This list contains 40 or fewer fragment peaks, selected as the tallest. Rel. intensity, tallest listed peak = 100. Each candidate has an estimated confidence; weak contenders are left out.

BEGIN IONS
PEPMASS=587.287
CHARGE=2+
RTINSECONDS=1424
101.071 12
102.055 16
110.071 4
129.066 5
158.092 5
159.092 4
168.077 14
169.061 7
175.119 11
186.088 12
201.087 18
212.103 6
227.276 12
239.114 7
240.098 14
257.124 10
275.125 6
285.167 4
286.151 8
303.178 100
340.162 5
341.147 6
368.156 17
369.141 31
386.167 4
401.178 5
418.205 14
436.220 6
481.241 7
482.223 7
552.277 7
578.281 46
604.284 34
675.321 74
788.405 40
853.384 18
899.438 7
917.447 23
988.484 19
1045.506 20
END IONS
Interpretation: QGAELAWDQR
Assignment confidence: very strong
Close rivals: none close
Modifications: none
Molecular formula: C50H76N16O17
Monoisotopic mass: 1172.5574 Da
Explained intensity: 93%
Backbone bonds with an ion: 9 of 9
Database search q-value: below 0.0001
Measured neutral mass: 1172.559 Da
Fragment ions: 175.119 y1; 303.178 y2; 418.205 y3; 604.284 y4; 675.321 y5; 788.405 y6; 917.447 y7; 988.484 y8; 1045.506 y9; 186.088 b2; 257.124 b3; 386.167 b4; 285.167 y2-H2O; 286.151 y2-NH3; 401.178 y3-NH3; 899.438 y7-H2O; 168.077 b2-H2O; 169.061 b2-NH3; 239.114 b3-H2O; 240.098 b3-NH3; 368.156 b4-H2O; 369.141 b4-NH3; 481.241 b5-H2O; 482.223 b5-NH3; 552.277 b6-H2O; 853.384 b8-H2O; 101.071 a1; 158.092 a2; 578.281 parent-H2O++; 129.066 GA internal; 201.087 AE internal; 102.055 immonium E; 159.092 immonium W

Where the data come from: Digestion was done with trypsin. Fragmentation method: HCD.